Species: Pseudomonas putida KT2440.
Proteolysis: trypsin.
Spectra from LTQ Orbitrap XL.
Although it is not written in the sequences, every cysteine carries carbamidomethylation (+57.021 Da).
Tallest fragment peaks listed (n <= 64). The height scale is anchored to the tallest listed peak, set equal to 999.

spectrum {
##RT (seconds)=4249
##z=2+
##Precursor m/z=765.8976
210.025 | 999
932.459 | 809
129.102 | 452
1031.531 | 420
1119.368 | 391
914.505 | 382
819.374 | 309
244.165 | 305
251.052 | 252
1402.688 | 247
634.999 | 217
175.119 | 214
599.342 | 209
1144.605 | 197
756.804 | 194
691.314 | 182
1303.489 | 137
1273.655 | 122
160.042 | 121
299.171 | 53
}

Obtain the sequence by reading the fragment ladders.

Precursor m/z 765.8976 at 2+ works out to 1529.781 Da neutral mass.

Take water plus a proton (19.018) as the start and read the y series from the C-terminus:
y1 175.119: +156.101 = R
y ion 691.314: +516.195 = unidentified residues
y ion 819.374: +128.060 = Q
y ion 932.459: +113.085 = L/I
y ion 1031.531: +99.072 = V
y ion 1144.605: +113.074 = L/I
y ion 1273.655: +129.050 = E
y ion 1402.688: +129.033 = E
MH+ minus the last y ion: 128.10 = K

That gives KEELVLQ(516.195 Da)R; these steps do not settle the rest. Mass does not tell L from I, so L stands for either.

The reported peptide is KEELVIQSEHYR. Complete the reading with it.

SEHY weighs 516.197, for the gap of 516.195.
Whole peptide: calculated 1529.784 Da, measured 1529.781.

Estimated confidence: 99%
Marked peaks: y1 (175.119), y5 (691.314), y6 (819.374), y7 (932.459), y8 (1031.531), y9 (1144.605), y10 (1273.655), y11 (1402.688), b5 (599.342)